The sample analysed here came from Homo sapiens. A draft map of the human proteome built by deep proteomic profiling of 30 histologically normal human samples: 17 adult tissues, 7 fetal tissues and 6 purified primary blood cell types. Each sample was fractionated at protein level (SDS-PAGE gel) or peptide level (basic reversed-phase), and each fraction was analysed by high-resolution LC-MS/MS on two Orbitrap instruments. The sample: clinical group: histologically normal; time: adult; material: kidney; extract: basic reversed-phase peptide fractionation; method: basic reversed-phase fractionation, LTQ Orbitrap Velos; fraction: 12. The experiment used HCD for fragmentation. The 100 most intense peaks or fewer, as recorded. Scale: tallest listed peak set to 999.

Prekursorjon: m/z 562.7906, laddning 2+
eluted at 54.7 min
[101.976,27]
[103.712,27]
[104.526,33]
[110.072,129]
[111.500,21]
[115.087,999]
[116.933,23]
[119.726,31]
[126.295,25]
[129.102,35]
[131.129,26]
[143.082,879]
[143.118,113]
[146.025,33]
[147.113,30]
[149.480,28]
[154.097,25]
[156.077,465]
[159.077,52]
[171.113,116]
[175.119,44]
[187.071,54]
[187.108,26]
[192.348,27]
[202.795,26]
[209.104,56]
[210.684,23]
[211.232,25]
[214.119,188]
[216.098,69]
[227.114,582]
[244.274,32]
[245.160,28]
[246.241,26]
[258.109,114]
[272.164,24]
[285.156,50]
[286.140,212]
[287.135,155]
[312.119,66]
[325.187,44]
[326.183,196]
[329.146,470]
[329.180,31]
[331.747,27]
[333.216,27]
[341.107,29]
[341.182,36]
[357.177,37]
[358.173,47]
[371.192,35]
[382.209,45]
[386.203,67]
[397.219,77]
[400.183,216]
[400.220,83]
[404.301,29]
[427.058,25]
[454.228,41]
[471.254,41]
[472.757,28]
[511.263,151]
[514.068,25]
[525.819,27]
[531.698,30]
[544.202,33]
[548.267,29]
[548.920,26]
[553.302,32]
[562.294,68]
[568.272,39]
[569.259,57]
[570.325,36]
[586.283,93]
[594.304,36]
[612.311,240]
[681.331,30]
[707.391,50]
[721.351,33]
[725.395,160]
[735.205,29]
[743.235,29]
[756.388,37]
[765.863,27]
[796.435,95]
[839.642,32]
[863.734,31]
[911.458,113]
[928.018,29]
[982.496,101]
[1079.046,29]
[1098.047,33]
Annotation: 156.077 is y1 +H, 227.114 is y2 +A, 326.183 is y3 +V, 397.219 is y4 +A, 511.263 is y5 +N, 612.311 is y6 +T, 725.395 is y7 +L, 796.435 is y8 +A, 911.458 is y9 +D, 982.496 is y10 +A, 143.082 is b1 +[Carbamyl]-V, 214.119 is b2 +A, 329.146 is b3 +D, 400.183 is b4 +A, 209.104 is y2-H2O, 594.304 is y6-H2O, 707.391 is y7-H2O, 115.087 is a1, 143.118 is internal-AV-CO, 159.077 is internal-AD-CO, 171.113 is internal-AV, 187.071 is internal-AD, 216.098 is internal-TN, 258.109 is internal-ADA, 285.156 is internal-NAV, 287.135 is internal-TNA, 329.180 is internal-LTN, 371.192 is internal-ADAL, 386.203 is internal-TNAV, 400.220 is internal-ALTN, 110.072 is immonium H
Putative peptide: [Carbamyl]-VADALTNAVAH
Probability correct: 99%
Modified residues: carbamylation on the N-terminus; Chemical formula: C47H77N15O17; Calculated monoisotopic mass: 1123.5622 Da; Matched intensity: 74%; Backbone bonds with an ion: 10 of 10; Species: Homo sapiens; Measured neutral mass: 1123.567 Da; Order not shown by the fragments: none